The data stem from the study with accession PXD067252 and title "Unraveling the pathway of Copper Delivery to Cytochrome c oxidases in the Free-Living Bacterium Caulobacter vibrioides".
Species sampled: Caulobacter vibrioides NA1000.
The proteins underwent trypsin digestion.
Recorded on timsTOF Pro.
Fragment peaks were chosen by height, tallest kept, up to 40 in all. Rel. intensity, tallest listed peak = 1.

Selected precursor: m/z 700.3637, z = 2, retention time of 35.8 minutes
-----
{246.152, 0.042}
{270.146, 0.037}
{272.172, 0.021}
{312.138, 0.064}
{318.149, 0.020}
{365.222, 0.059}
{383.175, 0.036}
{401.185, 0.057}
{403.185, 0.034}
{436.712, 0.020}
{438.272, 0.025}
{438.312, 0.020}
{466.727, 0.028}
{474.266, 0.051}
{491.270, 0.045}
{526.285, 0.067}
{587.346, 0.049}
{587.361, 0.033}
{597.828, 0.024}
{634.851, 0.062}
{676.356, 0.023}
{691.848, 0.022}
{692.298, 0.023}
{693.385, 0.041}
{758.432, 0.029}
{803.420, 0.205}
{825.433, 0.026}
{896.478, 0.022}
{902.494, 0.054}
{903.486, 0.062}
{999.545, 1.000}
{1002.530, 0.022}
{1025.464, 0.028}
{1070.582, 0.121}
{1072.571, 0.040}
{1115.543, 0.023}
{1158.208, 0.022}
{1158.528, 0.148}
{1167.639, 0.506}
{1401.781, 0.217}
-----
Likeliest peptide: MTPAPVTDIVEAR
Confidence in the match: firm
Other candidates: n/a
Calculated mass: 1398.7177 Da
Error: -3.5 ppm
Explained intensity: 71%
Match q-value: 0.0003
From protein: Aconitate hydratase (acnA, A0A0H3CE29)
Cleavage: one end was not made by the enzyme
Order not shown by the fragments: T7-D8, V10-E11, A12-R13
Labelled peaks: {"246.152": "y2+", "270.146": "int. TPA", "312.138": "b3-H2O+", "383.175": "b4-H2O+", "401.185": "b4+", "474.266": "y4+", "491.270": "y9-H2O++", "526.285": "int. PVTDI", "587.346": "y5+", "634.851": "y12++", "691.848": "prec-NH3++", "803.420": "y7+", "902.494": "y8+", "999.545": "y9+", "1070.582": "y10+", "1167.639": "y11+"}